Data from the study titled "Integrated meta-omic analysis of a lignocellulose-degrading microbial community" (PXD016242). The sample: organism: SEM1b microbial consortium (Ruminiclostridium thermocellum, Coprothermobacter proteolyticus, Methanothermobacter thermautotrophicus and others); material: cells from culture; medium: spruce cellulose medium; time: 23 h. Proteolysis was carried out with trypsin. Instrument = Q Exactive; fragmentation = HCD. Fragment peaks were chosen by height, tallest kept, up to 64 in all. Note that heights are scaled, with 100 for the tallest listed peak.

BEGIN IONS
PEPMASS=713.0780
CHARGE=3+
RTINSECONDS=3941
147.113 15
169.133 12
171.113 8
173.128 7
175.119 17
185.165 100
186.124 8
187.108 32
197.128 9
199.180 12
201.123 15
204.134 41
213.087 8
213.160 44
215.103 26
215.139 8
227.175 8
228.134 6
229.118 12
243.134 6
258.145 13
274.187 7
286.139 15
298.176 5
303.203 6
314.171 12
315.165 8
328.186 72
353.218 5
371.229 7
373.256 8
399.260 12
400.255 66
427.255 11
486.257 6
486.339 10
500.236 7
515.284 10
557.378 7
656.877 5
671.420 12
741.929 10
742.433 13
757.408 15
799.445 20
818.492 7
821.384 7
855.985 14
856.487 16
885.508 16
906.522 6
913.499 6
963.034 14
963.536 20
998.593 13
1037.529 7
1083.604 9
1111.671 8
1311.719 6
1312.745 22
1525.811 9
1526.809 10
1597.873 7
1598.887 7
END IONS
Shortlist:
* IVDVIDGINSLIKLEDPVGK: very high
Elemental formula: C96H165N23O31
Calculated monoisotopic mass: 2136.2042 Da
Mass error: +3.7 ppm
Share of listed intensity explained: 85%
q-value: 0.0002
Protein: Gamma-glutamyl phosphate reductase (proA, A3DC22)
Protein's organism: Acetivibrio thermocellus
Measured neutral mass: 2136.212 Da
Residues whose order the peaks leave open: I1-V2, G7-I8, N9-S10, L14-E15
Fragment matches: 147.11: y1 | 169.13: internal PV-CO | 171.11: internal GI | 173.13: internal SL-CO | 185.17: a2 | 186.12: y2-H2O | 187.11: y2-NH3 | 197.13: internal PV | 199.18: internal LI-CO | 201.12: internal SL | 204.13: y2 | 213.09: internal DP | 213.16: b2 | 215.10: internal VD | 215.14: internal LE-CO | 227.18: internal LI | 228.13: internal IN | 229.12: internal ID | 243.13: internal LE | 258.15: y5++ | 286.14: internal IDG | 303.20: y3 | 314.17: internal VDV | 315.17: internal INS | 328.19: b3 | 353.22: internal KLE-H2O | 371.23: internal KLE | 399.26: a4 | 400.26: y4 | 427.26: b4 | 486.26: internal KLED | 515.28: y5 | 656.88: y12++ | 741.93: y14++ | 742.43: y14++ isotope | 757.41: y7 | 799.45: y15++ | 855.99: y16++ | 856.49: y16++ isotope | 885.51: y8 | 963.03: y18++ | 963.54: y18++ isotope | 998.59: y9 | 1111.67: y10 | 1312.75: y12 | 1597.87: y15 | 1598.89: y15 isotope